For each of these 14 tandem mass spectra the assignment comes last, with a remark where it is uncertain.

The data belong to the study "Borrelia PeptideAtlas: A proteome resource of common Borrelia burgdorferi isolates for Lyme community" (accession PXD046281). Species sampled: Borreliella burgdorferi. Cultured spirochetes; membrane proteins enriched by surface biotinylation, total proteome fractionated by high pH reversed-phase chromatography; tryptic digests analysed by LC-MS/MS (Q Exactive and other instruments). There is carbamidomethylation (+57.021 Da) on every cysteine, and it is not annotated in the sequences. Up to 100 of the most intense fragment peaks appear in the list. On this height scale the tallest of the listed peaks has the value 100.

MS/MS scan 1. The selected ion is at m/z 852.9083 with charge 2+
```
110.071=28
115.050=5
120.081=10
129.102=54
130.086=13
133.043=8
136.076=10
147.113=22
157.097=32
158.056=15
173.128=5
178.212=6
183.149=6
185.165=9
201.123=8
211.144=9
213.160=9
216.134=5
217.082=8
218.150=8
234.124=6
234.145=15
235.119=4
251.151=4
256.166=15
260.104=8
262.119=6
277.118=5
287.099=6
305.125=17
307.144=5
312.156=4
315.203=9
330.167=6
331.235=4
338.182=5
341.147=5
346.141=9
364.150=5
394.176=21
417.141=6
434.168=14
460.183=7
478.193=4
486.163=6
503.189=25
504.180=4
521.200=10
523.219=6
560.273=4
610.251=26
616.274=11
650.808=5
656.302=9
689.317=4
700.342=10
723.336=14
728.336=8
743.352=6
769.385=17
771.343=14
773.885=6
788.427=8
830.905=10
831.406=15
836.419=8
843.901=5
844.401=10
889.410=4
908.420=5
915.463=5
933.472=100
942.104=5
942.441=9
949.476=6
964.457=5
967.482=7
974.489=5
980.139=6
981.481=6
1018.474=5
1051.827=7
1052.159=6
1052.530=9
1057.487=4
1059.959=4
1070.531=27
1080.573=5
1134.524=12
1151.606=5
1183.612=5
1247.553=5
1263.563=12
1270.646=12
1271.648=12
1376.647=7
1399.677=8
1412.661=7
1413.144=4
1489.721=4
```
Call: no peptide assigned

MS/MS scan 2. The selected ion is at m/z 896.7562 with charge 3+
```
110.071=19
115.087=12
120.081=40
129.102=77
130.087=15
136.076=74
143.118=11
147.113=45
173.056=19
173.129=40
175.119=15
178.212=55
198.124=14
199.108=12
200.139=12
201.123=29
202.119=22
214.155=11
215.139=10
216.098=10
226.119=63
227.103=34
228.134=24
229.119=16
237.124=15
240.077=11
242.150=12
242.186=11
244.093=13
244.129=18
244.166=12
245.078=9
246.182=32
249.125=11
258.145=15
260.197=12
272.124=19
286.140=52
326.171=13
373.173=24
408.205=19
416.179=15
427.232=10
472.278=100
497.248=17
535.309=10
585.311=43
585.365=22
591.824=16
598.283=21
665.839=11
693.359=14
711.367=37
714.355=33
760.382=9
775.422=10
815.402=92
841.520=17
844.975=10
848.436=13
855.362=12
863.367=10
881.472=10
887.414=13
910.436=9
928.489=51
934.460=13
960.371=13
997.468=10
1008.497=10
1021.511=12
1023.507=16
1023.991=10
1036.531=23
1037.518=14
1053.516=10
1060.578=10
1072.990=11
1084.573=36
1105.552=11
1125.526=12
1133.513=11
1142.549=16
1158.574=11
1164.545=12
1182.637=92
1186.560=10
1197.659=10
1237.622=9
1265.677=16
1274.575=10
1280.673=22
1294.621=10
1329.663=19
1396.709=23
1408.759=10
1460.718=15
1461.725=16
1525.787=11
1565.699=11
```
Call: no reliable match

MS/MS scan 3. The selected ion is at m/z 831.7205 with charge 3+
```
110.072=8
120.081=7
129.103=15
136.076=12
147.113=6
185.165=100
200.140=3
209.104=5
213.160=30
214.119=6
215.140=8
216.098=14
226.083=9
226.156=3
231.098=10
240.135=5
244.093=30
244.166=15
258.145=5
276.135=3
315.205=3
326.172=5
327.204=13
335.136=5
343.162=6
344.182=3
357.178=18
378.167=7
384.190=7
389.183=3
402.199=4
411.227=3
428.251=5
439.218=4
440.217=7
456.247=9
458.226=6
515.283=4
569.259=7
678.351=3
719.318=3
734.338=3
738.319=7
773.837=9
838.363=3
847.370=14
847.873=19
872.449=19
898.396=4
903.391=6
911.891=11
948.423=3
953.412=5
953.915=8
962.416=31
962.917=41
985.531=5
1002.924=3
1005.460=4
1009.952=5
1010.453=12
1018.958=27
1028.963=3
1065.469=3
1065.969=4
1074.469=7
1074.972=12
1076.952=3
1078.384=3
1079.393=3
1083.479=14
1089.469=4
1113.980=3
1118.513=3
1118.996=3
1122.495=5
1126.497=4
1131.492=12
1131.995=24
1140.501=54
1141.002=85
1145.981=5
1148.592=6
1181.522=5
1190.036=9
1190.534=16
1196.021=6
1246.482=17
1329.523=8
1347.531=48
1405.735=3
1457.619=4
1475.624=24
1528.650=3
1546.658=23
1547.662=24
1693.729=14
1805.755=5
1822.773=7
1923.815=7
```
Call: unidentified

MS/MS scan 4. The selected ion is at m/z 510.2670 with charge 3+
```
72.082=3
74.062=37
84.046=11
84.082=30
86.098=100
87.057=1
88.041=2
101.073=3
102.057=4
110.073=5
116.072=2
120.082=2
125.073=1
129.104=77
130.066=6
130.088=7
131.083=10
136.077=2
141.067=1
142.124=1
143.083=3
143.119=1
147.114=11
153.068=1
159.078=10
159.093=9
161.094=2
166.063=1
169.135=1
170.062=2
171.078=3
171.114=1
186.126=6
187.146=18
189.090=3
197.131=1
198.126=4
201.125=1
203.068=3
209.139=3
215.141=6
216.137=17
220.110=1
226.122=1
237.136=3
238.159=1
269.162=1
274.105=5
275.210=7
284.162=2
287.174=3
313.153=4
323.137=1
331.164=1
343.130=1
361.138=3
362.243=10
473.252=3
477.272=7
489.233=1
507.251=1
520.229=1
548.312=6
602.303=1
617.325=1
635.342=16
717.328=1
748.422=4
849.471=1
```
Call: no reliable match

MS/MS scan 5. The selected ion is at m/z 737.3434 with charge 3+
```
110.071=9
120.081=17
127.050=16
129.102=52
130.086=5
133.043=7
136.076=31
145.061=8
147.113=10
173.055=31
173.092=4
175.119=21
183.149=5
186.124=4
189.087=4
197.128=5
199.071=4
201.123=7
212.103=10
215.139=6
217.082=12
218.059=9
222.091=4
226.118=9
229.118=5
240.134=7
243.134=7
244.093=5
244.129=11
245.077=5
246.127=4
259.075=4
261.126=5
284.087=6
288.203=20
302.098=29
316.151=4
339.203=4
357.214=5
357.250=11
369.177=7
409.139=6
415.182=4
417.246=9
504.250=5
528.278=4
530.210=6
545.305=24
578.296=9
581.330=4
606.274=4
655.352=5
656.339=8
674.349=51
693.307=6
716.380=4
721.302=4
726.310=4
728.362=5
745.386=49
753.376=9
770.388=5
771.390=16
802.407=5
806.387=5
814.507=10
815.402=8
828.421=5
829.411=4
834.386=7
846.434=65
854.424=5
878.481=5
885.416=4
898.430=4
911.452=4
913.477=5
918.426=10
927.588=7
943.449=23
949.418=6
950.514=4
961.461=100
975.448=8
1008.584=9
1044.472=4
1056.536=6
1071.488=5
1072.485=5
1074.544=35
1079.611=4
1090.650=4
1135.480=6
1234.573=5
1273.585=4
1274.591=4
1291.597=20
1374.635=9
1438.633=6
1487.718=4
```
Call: GDELDKIM[+15.9949]GCIDTAEQEIR with an M+1 precursor
Certainty: very high
Labelled peaks:
mz,ion
175.12,y1
288.20,y2
417.25,y3
545.31,y4
674.35,y5
745.39,y6
846.43,y7
961.46,y8
1074.54,y9
1234.57,y10
1291.60,y11
1438.63,y12
173.06,b2
302.10,b3
415.18,b4
530.21,b5
771.39,b7
918.43,b8
975.45,b9
1135.48,b10
528.28,y4-NH3
656.34,y5-H2O
728.36,y6-NH3
828.42,y7-H2O
829.41,y7-NH3
943.45,y8-H2O
1056.54,y9-H2O
1273.59,y11-H2O
1374.64,y12-CH4SO
1487.72,y13-CH4SO
284.09,b3-H2O
753.38,b7-H2O
854.42,b8-CH4SO
911.45,b9-CH4SO
1071.49,b10-CH4SO
145.06,a2
173.09,int. TA
189.09,int. DT-CO
199.07,int. DT-H2O
201.12,int. LD-CO
215.14,int. EL-CO
217.08,int. DT
218.06,int. GC
229.12,int. LD
243.13,int. EL
244.13,int. DK
245.08,int. DE
261.13,int. IM[+15.9949]
357.21,int. LDK
504.25,int. DKIM[+15.9949]
133.04,imm. C(cam)
1072.49,b10-CH4SO+i
1274.59,y11-H2O+i

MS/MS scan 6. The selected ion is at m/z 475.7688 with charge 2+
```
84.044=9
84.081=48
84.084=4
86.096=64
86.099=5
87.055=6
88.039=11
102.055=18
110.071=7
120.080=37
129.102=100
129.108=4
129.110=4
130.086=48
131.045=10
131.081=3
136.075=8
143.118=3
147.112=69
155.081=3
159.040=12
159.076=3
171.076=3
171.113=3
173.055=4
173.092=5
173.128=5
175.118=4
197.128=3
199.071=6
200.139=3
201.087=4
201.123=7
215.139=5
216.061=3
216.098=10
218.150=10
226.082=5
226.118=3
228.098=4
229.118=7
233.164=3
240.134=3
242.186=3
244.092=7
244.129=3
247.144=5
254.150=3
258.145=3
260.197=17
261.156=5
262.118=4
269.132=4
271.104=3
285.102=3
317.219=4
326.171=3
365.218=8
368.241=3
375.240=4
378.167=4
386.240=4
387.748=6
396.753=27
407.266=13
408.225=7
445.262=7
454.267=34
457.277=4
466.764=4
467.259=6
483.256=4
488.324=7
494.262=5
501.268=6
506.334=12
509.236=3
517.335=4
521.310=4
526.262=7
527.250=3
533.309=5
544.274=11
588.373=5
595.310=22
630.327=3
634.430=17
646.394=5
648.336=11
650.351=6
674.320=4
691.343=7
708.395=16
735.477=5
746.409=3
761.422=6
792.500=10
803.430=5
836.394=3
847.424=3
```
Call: [+42.0106]-DGTKVFLK with an M+1 precursor
Certainty: high
Labelled peaks:
mz,ion
147.11,y1
260.20,y2
407.27,y3
506.33,y4
634.43,y5
735.48,y6
368.24,y6^2
792.50,y7
396.75,y7^2
803.43,b7
129.10,y1-H2O
130.09,y1-NH3
242.19,y2-H2O
488.32,y4-H2O
387.75,y7-H2O^2
466.76,precursor-NH3^2
375.24,int. KVF
386.24,int. GTKV
84.08,imm. K-NH3
86.10,imm. L/I
88.04,imm. D
120.08,imm. F
467.26,precursor-NH3^2+i

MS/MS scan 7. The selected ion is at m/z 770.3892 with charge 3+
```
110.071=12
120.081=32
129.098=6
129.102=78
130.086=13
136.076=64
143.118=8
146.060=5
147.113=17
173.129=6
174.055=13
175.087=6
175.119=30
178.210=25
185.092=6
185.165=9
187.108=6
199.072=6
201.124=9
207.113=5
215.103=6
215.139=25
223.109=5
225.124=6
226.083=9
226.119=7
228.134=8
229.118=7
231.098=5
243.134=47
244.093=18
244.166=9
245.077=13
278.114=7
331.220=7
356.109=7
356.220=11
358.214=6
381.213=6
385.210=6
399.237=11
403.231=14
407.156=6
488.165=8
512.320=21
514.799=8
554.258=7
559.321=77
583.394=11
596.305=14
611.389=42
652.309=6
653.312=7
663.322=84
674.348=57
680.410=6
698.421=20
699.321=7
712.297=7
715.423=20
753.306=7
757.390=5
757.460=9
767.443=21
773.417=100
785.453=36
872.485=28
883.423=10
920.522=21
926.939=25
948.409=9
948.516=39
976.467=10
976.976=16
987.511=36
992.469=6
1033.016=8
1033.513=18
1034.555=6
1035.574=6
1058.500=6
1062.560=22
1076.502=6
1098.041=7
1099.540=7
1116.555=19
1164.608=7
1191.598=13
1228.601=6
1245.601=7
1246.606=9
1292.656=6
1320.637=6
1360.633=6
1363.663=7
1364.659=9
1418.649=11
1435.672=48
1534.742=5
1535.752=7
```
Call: no reliable match

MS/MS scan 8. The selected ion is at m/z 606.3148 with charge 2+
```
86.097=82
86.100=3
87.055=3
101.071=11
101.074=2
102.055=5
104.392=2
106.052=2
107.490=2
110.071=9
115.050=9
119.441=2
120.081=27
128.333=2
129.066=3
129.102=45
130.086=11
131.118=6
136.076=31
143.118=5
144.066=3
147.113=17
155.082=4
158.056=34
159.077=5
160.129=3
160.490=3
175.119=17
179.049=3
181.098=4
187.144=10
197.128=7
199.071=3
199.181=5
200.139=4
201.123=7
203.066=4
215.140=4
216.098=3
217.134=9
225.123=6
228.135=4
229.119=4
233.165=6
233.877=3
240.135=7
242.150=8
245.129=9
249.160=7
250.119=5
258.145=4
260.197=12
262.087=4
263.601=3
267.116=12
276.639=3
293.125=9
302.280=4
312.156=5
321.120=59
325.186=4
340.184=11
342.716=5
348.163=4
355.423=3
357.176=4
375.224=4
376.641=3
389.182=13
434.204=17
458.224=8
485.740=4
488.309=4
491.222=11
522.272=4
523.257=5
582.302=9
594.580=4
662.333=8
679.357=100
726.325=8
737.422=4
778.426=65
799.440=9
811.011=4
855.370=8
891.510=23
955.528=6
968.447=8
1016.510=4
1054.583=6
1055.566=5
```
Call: [+42.0106]-N[+0.9840]YIVPPFYR
Certainty: high
Labelled peaks:
mz,ion
175.12,y1
582.30,y4
679.36,y5
340.18,y5^2
778.43,y6
891.51,y7
1054.58,y8
662.33,y5-NH3
197.13,int. VP
217.13,int. PF-CO
245.13,int. PF
86.10,imm. L/I
120.08,imm. F
136.08,imm. Y

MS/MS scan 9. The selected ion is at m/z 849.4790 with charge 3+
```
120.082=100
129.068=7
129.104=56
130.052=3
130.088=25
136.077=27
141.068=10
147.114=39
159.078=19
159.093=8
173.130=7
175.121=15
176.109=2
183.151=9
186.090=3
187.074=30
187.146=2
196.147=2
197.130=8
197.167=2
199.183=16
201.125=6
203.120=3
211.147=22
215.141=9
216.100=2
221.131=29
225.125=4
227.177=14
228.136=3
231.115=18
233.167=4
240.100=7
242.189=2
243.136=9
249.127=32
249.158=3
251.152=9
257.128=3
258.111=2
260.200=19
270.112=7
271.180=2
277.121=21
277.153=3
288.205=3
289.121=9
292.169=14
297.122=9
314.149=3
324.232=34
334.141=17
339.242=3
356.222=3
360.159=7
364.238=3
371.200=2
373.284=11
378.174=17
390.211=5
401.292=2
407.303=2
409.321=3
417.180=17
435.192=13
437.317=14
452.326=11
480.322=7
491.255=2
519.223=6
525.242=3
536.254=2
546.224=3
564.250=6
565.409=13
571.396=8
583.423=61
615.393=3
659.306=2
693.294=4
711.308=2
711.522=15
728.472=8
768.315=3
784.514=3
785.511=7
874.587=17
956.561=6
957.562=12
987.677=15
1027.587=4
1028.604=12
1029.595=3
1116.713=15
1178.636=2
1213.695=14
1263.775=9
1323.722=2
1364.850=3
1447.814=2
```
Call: [+42.0106]-LKSYGEKGEFTFEIYKPLLLK with an M+1 precursor
Certainty: very high
Labelled peaks:
mz,ion
147.11,y1
260.20,y2
373.28,y3
187.15,y3^2
583.42,y5
711.52,y6
874.59,y7
987.68,y8
1116.71,y9
1263.78,y10
1364.85,y11
129.10,y1-H2O
130.09,y1-NH3
242.19,y2-H2O
324.23,int. PLL
334.14,int. GEF
339.24,int. KPL
360.16,int. EFT-H2O
378.17,int. EFT
390.21,int. FEI
435.19,int. GEFT
437.32,int. PLLL
452.33,int. KPLL
491.26,int. TFEI
525.24,int. EFTF
120.08,imm. F
136.08,imm. Y

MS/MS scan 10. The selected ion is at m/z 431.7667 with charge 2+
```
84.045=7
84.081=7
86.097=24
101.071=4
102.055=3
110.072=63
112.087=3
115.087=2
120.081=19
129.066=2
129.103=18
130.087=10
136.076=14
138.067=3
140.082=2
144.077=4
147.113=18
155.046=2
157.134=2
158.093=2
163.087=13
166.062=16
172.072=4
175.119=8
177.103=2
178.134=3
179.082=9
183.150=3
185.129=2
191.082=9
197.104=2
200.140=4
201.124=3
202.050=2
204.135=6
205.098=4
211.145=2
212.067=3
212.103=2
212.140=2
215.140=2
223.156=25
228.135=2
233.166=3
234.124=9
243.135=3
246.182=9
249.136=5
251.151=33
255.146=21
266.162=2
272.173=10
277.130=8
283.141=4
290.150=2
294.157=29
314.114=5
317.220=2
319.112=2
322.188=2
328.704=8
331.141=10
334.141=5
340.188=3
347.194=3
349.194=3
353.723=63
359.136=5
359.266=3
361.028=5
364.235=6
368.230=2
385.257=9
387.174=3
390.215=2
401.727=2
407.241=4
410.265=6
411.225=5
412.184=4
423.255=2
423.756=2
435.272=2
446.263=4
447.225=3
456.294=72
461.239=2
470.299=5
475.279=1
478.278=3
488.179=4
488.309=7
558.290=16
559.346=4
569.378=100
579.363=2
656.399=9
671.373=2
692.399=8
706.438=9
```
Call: [+42.0106]-IHLALPR with an M+1 precursor
Certainty: high
Labelled peaks:
mz,ion
175.12,y1
272.17,y2
385.26,y3
456.29,y4
569.38,y5
706.44,y6
353.72,y6^2
158.09,y1-NH3
255.15,y2-NH3
368.23,y3-NH3
157.13,int. LA-CO
183.15,int. LP-CO
185.13,int. LA
211.15,int. LP
223.16,int. HL-CO
251.15,int. HL
322.19,int. HLA
435.27,int. HLAL
86.10,imm. L/I
110.07,imm. H
112.09,imm. R-NH3

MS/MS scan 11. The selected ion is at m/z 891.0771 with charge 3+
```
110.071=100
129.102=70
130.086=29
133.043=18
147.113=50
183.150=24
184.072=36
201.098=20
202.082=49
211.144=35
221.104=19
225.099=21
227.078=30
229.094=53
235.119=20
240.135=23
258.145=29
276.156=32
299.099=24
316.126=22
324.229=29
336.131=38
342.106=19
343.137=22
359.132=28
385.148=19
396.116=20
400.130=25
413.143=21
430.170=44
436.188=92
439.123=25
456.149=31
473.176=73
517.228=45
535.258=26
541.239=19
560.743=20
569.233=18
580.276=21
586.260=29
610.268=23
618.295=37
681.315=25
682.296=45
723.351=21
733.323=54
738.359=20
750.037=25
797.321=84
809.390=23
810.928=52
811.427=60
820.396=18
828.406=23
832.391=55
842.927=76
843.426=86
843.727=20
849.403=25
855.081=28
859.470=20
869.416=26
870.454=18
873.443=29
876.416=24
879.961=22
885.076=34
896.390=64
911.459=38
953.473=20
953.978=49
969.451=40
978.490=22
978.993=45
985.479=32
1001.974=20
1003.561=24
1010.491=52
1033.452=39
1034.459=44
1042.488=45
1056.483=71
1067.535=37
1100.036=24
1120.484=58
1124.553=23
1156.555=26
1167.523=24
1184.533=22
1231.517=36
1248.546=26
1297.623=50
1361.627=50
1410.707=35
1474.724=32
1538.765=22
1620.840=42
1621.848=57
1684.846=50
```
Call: not identified

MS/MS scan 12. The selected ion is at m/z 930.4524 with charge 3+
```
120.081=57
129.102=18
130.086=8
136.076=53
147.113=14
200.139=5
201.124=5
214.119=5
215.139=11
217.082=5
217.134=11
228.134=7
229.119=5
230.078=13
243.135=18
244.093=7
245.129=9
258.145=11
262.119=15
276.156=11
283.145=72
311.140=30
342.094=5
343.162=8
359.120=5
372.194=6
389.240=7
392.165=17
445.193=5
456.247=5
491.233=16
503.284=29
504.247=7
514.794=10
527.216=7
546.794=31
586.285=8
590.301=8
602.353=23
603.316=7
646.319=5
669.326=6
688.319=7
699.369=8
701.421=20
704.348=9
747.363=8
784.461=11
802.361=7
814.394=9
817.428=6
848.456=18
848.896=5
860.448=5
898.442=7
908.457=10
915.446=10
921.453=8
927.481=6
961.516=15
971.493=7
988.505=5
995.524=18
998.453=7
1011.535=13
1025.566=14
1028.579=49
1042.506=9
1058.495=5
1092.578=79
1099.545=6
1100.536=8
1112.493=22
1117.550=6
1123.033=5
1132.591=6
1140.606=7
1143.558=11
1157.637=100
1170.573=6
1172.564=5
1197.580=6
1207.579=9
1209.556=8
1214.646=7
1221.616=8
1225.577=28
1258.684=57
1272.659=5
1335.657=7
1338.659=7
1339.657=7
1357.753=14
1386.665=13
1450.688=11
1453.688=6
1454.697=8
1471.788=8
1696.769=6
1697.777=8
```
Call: FYTDLDKDNLLDNEPFM[+15.9949]VVNLEK with an M+1 precursor
Certainty: very high
Labelled peaks:
mz,ion
147.11,y1
276.16,y2
389.24,y3
503.28,y4
602.35,y5
701.42,y6
848.46,y7
995.52,y8
1092.58,y9
546.79,y9^2
1221.62,y10
1335.66,y11
1450.69,y12
311.14,b2
527.22,b4
998.45,b8
1112.49,b9
1225.58,b10
1338.66,b11
1453.69,b12
1696.77,b14
848.90,b14^2
129.10,y1-H2O
130.09,y1-NH3
258.15,y2-H2O
784.46,y7-CH4SO
1028.58,y9-CH4SO
514.79,y9-CH4SO^2
1157.64,y10-CH4SO
283.15,a2
1197.58,a10
200.14,int. NL-CO
201.12,int. DL-CO
214.12,int. VN
215.14,int. LE-CO
217.08,int. TD
217.13,int. PF-CO
228.13,int. NL
229.12,int. DL
230.08,int. DN
243.14,int. LE
244.09,int. NE
245.13,int. PF
343.16,int. DNL
359.12,int. DNE
392.17,int. PFM[+15.9949]
445.19,int. TDLD
456.25,int. DNLL
491.23,int. PFM[+15.9949]V
590.30,int. PFM[+15.9949]VV
704.35,int. PFM[+15.9949]VVN
120.08,imm. F
136.08,imm. Y
1339.66,b11+i
1454.70,b12+i
1697.78,b14+i

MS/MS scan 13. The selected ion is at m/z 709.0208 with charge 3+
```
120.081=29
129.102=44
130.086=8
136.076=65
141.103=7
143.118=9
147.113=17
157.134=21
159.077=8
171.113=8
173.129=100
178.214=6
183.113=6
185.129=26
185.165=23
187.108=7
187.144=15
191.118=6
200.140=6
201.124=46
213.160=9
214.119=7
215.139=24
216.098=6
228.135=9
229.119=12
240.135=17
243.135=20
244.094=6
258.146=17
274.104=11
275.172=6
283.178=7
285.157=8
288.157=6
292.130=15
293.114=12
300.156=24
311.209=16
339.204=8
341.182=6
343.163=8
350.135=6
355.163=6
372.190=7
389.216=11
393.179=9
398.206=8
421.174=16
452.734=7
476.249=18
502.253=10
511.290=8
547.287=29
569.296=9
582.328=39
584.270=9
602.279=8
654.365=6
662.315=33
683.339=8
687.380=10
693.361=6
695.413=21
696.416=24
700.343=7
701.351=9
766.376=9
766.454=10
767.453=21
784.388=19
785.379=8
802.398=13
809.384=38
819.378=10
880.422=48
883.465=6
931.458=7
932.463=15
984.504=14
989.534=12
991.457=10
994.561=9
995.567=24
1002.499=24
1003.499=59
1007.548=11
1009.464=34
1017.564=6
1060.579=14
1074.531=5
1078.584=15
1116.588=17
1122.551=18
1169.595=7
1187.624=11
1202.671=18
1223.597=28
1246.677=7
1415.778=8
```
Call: TVSADLNTVTLEAFDASNQK with an M+1 precursor
Certainty: high
Labelled peaks:
mz,ion
147.11,y1
275.17,y2
389.22,y3
476.25,y4
547.29,y5
662.32,y6
809.38,y7
880.42,y8
1009.46,y9
1122.55,y10
1223.60,y11
201.12,b2
288.16,b3
701.35,b7
802.40,b8
129.10,y1-H2O
130.09,y1-NH3
258.15,y2-NH3
372.19,y3-NH3
991.46,y9-H2O
1003.50,y19-NH3^2
183.11,b2-H2O
341.18,b4-H2O
569.30,b6-H2O
683.34,b7-H2O
784.39,b8-H2O
785.38,b8-NH3
984.50,b10-H2O
173.13,a2
159.08,int. SA
187.11,int. VS
187.14,int. TL-CO
200.14,int. LN-CO
215.14,int. TL
216.10,int. NT
228.14,int. LN
229.12,int. DL
243.14,int. LE
274.10,int. SAD
300.16,int. ADL
343.16,int. DLN
421.17,int. FDAS
120.08,imm. F

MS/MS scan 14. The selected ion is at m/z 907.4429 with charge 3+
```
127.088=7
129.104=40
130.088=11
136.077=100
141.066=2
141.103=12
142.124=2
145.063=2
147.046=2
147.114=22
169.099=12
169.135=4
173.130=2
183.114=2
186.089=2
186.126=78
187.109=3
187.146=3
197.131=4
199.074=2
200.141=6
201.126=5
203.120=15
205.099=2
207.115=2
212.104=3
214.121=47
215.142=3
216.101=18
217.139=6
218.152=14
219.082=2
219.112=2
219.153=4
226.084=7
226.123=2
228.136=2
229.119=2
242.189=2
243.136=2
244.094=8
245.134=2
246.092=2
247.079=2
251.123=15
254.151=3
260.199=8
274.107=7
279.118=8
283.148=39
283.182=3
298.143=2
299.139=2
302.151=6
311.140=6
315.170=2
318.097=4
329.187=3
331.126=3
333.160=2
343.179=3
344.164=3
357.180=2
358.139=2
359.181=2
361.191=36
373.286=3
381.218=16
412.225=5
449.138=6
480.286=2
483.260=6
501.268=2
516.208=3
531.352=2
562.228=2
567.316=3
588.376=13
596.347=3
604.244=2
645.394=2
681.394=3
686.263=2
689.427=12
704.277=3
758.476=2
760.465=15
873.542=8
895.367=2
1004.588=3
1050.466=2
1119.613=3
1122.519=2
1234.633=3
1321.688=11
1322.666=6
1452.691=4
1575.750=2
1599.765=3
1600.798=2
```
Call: unassigned